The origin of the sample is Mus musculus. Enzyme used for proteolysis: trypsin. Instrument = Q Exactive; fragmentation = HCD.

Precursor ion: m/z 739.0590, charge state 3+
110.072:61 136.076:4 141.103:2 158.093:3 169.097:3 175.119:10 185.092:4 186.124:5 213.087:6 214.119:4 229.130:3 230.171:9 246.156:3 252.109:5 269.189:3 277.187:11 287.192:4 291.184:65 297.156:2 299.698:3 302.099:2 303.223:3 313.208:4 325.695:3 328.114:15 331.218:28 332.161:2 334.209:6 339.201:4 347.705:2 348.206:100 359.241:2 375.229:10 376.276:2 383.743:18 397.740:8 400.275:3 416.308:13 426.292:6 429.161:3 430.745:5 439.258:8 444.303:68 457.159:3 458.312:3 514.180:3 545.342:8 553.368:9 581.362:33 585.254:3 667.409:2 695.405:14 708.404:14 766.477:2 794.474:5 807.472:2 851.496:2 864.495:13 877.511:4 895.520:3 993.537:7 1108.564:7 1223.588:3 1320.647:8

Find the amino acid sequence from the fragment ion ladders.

Precursor (3+) at m/z 739.0590: neutral mass 2214.155 Da.

The y ions, taken from the C-terminus, build up from water plus a proton (19.018):
y1 175.119: +156.101 = R
y2 246.156: +71.037 = A
y3 359.241: +113.085 = L/I
y4 458.312: +99.071 = V
y5 545.342: +87.030 = S
y6 708.404: +163.062 = Y
y7 807.472: +99.068 = V
y8 864.495: +57.023 = G
y9 993.537: +129.042 = E
y10 1108.564: +115.027 = D
y11 1223.588: +115.024 = D
y12 1320.647: +97.059 = P
Gap between the last y ion and the whole peptide (MH+): 894.52 = a stretch of undetermined residues

Take a proton (1.007) as the start and read the b series from the N-terminus:
b1 331.218: +330.211 = T with the terminal +229.16
b2 444.303: +113.085 = L/I
b3 581.362: +137.059 = H
b4 695.405: +114.043 = N
b5 794.474: +99.069 = V
b6 895.520: +101.046 = T

[TMT6plex]-TIHNVTPDDEGVYSVIAR, calculated mass 2214.148 Da, is the peptide that was matched. The mass differences alone cannot distinguish L from I.

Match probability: 0.99
Ion assignments:
110.07 imm. H
136.08 imm. Y
158.09 y1-NH3+
175.12 y1+
185.09 internal PD-CO
186.12 internal NV-CO
213.09 internal PD
214.12 internal NV
229.13 y2-NH3+
230.17 tag ion
246.16 y2+
252.11 internal HN
291.18 b3++
302.10 internal DEG
303.22 a1+
328.11 internal PDD
331.22 b1+
339.20 b4-H2O++
348.21 b4++
359.24 y3+
397.74 b5++
416.31 a2+
426.29 b2-H2O+
429.16 internal TPDD
439.26 b6-H2O++
444.30 b2+
457.16 internal PDDE
458.31 y4+
514.18 internal PDDEG
545.34 y5+
553.37 a3+
581.36 b3+
667.41 a4+
695.41 b4+
708.40 y6+
766.48 a5+
794.47 b5+
807.47 y7+
864.50 y8+
877.51 b6-H2O+
895.52 b6+
993.54 y9+
1108.56 y10+
1223.59 y11+
1320.65 y12+